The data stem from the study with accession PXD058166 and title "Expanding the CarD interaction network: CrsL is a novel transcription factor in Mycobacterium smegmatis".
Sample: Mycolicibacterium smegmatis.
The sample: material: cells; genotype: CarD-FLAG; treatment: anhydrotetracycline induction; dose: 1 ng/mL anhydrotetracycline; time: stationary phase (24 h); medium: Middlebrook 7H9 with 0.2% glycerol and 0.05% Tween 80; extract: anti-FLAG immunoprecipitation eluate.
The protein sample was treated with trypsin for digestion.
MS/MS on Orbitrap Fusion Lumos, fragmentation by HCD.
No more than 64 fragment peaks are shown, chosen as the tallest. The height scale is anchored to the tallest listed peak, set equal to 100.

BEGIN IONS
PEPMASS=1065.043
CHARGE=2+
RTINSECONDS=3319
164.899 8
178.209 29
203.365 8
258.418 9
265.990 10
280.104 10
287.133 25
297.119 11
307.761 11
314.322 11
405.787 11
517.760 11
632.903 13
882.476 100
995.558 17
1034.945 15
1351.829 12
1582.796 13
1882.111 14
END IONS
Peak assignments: 882.476 is y9, 287.133 is b3, 995.558 is y10, 1582.796 is y16
Candidate: SAQLFADAC(cam)AVIPGGVNSPVR
How sure: tentative
Neutral mass: 2128.071 Da